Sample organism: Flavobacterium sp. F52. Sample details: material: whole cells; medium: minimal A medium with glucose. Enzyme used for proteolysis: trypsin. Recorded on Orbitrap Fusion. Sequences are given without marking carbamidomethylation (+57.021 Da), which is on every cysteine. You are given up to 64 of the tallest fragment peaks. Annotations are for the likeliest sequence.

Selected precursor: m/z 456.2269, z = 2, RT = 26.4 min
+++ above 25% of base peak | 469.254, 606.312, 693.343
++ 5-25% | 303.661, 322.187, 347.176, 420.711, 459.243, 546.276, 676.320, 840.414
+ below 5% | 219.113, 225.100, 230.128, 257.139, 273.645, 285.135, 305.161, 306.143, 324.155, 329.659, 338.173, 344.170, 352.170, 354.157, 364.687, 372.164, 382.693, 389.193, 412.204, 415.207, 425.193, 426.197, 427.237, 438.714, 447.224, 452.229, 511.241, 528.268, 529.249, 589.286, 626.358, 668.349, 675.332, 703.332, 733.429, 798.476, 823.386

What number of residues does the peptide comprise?
It has 7 residues.

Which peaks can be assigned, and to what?
322.187 = y2 +RF | 469.254 = y3 +F | 606.312 = y4 +H | 303.661 = y4(2+) | 693.343 = y5 +S | 347.176 = y5(2+) | 840.414 = y6 +F | 420.711 = y6(2+) | 219.113 = b2 +AF | 306.143 = b3 +S | 305.161 = y2-NH3 | 452.229 = y3-NH3 | 589.286 = y4-NH3 | 675.332 = y5-H2O | 676.320 = y5-NH3 | 338.173 = y5-H2O(2+) | 823.386 = y6-NH3 | 425.193 = b4-H2O | 364.687 = b6-H2O(2+) | 447.224 = p-H2O(2+) | 225.100 = internal SH | 257.139 = internal HF-CO | 285.135 = internal HF | 354.157 = internal FSH-H2O | 372.164 = internal FSH | 528.268 = internal SHFR

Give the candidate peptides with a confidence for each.
AFSHFRF 99%